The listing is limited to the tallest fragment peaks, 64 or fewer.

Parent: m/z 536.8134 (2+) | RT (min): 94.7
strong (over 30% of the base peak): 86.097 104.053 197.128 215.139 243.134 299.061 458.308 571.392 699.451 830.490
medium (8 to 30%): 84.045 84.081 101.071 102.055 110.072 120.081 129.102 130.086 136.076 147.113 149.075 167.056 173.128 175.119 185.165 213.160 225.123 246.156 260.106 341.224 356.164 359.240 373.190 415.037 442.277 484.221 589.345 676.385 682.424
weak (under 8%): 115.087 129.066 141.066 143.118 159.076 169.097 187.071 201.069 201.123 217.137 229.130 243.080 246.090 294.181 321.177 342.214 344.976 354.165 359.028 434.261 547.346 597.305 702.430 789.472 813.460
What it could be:
- ELMQIVLAR (99%)
Chemical formula: C47H85N13O13S | Theoretical neutral mass: 1071.6111 Da | Matched intensity: 68% | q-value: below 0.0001 | From protein: AP complex subunit sigma (ap1s1, A0A8P4GLL1) | Protein positions: 37-45 | Precursor neutral mass: 1071.612 Da
Ion assignments:
ion	m/z
y1	175.119
y2	246.156
y3	359.240
y4	458.308
y5	571.392
y6	699.451
y7	830.490
b2	243.134
y2-NH3	229.130
y3-NH3	342.214
y6-NH3	682.424
y7-NH3	813.460
b2-H2O	225.123
b3-H2O	356.164
b4-H2O	484.221
b5-H2O	597.305
a1	102.055
a2	215.139
IV-CO internal	185.165
IV internal	213.160
MQ internal	260.106
LMQ internal	373.190
imm. E-H2O	84.045
imm. L/I	86.097
imm. Q	101.071
imm. M	104.053

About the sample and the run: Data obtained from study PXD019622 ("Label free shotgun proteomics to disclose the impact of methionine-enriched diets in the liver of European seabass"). Derived from Dicentrarchus labrax. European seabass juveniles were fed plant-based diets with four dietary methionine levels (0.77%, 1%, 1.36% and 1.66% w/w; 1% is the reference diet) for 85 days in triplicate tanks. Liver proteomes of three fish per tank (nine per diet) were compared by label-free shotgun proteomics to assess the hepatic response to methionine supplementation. Recorded for this sample: material: liver; time: 85 days of feeding. Protease used: trypsin. For these measurements the instrument was Q Exactive.